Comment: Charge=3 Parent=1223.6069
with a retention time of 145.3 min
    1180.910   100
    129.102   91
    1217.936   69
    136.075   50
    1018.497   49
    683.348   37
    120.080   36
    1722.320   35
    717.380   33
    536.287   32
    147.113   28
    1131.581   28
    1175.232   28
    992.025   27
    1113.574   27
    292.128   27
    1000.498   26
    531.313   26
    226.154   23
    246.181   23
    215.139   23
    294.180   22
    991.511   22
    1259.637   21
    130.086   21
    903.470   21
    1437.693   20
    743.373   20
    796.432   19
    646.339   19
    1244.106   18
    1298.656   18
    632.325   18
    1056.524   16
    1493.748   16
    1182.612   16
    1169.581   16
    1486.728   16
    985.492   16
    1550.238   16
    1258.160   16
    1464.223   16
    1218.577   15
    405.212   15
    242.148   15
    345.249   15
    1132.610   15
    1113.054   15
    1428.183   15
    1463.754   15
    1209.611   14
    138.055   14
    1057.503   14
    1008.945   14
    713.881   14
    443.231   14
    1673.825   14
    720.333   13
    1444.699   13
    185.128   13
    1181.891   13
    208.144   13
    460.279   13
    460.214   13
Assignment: KPPTFGDASVIALELLNSGYEFDEGSIIFNQFK, carrying a sodium ion in place of a proton (+21.982 Da) at an undetermined site
Estimated confidence: low
Measured neutral mass: 3667.799 Da
Peak identities: 120.080: imm. F; 129.102: y1-H2O; 130.086: y1-NH3; 136.075: imm. Y; 147.113: y1; 185.128: internal IA; 208.144: b2-H2O; 226.154: b2; 294.180: y2; 405.212: y3-NH3; 443.231: internal PPTF; 536.287: y4; 683.348: y5; 713.881: b14++; 743.373: b7; 796.432: y6; 1000.498: b10; 1008.945: y17++; 1113.054: b21++; 1113.574: b11; 1180.910: y32+++; 1182.612: y10; 1217.936: precursor-NH3+++; 1244.106: b23++; 1428.183: y25++; 1444.699: y12; 1463.754: y26++; 1493.748: b28++; 1673.825: y30++; 1722.320: y31++

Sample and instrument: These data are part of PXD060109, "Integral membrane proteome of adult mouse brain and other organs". The analysed material came from Mus musculus. Sample details: genotype: wild type; material: heart; extract: integral membrane fraction (carbonate-extracted); time: adult. Digested with trypsin.